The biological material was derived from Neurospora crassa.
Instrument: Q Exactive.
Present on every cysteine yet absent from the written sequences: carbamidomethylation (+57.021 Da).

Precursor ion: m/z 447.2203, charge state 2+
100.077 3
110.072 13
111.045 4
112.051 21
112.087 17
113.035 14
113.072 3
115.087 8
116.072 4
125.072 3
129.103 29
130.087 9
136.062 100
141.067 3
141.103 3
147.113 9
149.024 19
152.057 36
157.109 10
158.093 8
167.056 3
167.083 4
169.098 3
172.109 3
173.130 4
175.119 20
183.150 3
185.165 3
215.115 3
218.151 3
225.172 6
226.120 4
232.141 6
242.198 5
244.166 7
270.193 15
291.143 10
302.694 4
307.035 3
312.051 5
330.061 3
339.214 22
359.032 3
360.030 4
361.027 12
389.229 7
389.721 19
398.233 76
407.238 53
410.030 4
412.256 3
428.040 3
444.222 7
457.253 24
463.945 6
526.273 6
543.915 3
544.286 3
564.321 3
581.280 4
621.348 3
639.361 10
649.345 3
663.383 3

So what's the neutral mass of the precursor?
With 1.00728 as the proton mass, (m/z − 1.00728) × 2 = 892.426 Da.

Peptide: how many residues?
The peptide is 7 residues long.

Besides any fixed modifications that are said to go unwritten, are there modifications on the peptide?
Yes, the peptide bears phosphorylation on S3.

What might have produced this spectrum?
RLS[+79.9663]PQGR
Estimated confidence: 0.99

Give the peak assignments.
ion	m/z
imm. R-NH3	112.087
y1-H2O	157.109
y1-NH3	158.093
y1	175.119
y2-NH3	215.115
y2	232.141
a2	242.198
b2	270.193
b3-H3PO4	339.214
p-H3PO4++	398.233
y4	457.253
y5-H3PO4	526.273
b5-H3PO4	564.321
b6-H3PO4	621.348
y6-H3PO4	639.361

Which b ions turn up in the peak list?
b2.

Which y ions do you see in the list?
y1, y2 and y4.

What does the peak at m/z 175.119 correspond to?
The peak at m/z 175.119 is y1: the last residue (R), charge 1+.